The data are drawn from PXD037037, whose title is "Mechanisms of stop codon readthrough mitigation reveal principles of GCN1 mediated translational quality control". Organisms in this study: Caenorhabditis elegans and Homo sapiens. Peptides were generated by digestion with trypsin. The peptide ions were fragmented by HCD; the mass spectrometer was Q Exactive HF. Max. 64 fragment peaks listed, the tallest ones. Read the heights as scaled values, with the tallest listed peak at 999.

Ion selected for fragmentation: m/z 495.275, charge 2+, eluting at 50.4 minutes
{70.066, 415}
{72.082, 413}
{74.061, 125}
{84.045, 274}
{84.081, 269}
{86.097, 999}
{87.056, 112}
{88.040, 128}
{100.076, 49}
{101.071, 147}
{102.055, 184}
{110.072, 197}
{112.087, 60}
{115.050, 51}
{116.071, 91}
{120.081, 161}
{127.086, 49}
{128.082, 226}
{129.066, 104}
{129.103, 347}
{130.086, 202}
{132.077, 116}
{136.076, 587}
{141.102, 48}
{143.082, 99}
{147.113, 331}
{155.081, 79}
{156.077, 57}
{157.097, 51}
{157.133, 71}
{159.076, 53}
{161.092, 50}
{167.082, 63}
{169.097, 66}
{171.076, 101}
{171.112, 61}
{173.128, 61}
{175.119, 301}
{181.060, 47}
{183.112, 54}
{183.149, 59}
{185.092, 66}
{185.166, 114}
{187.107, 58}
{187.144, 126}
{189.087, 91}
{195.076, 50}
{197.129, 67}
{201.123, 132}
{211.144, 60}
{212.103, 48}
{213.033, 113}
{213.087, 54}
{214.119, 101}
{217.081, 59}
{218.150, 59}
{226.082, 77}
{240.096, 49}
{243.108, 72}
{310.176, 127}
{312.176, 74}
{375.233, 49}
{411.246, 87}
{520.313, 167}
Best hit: NQQVPLYK (fairly confident, 95%)
Mods: none; Elemental formula: C45H72N12O13; Calculated mass: 988.5342 Da; Share of listed intensity explained: 51%; Backbone bonds with an ion: 4 of 7; Source protein: Flavin-containing monooxygenase (fmo-4, G5EDG8); Taxon: Caenorhabditis elegans; Observed mass: 988.535 Da
Interpreted peaks:
70.066 → Imm-P
72.082 → Imm-V
84.045 → Imm-Q-NH3
84.081 → Imm-K-NH3
86.097 → Imm-L/I
87.056 → a1
101.071 → Imm-Q
129.103 → y1-H2O
130.086 → y1-NH3
136.076 → Imm-Y
147.113 → y1
226.082 → b2-NH3
243.108 → b2
310.176 → y2
520.313 → y4